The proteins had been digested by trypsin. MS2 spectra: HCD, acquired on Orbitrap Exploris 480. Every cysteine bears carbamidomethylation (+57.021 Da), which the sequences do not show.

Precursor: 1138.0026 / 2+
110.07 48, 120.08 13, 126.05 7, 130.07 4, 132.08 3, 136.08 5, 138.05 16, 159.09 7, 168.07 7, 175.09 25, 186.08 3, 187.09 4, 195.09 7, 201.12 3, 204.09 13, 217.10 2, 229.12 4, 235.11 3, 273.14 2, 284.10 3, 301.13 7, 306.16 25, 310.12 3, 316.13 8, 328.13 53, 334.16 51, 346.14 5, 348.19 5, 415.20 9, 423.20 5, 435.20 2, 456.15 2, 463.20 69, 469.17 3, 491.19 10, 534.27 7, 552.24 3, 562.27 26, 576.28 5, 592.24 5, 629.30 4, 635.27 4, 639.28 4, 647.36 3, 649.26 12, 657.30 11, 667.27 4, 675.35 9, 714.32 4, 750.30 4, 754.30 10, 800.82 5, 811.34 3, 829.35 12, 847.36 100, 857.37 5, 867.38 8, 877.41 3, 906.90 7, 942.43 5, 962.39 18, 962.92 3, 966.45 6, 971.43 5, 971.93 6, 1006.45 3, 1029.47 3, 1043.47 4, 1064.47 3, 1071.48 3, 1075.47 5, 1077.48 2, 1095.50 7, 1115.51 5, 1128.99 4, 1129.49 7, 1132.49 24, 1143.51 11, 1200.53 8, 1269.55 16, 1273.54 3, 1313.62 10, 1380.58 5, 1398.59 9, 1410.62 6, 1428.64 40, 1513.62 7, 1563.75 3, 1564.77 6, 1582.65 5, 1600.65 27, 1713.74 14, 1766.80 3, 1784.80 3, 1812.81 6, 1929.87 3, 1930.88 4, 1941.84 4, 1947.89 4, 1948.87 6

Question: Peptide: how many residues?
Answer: The peptide has 20 residues.

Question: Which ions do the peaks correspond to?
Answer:
328.13	y(3)
491.19	y(4)
592.24	y(5)
649.26	y(6)
750.30	y(7)
847.36	y(8)
962.39	y(9)
1075.47	y(10)
1132.49	y(11)
1269.55	y(12)
635.27	y(12)++
1398.59	y(13)
1513.62	y(14)
1600.65	y(15)
800.82	y(15)++
1713.74	y(16)
857.37	y(16)++
1812.81	y(17)
906.90	y(17)++
1941.84	y(18)
971.43	y(18)++
1064.47	y(19)++
334.16	b(2)
463.20	b(3)
562.27	b(4)
675.35	b(5)
877.41	b(7)
1006.45	b(8)
1143.51	b(9)
1200.53	b(10)
1313.62	b(11)
1428.64	b(12)
1784.80	b(16)
1947.89	b(17)
1071.48	b(19)++
310.12	y(3)-H2O
829.35	y(8)-H2O
1380.58	y(13)-H2O
1582.65	y(15)-H2O
1766.80	b(16)-H2O
1929.87	b(17)-H2O
306.16	a(2)
435.20	a(3)
534.27	a(4)
647.36	a(5)
1115.51	a(9)
1128.99	precursor-H2O++
1129.49	precursor-NH3++
195.09	HG internal
201.12	IS internal
229.12	EV internal
273.14	YH-CO internal
301.13	YH internal
316.13	WE internal
415.20	WEV internal
423.20	HGID internal
469.17	SDEH internal
657.30	PTGTYH internal
110.07	immonium H
120.08	immonium F
136.08	immonium Y
159.09	immonium W
971.93	y(18)++ isotope
1930.88	b(17)-H2O isotope

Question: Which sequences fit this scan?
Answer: {"FWEVISDEHGIDPTGTYHGD": "confident, 99%"}

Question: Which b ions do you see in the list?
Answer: b2, b3, b4, b5, b7, b8, b9, b10, b11, b12, b16, b17 and b19.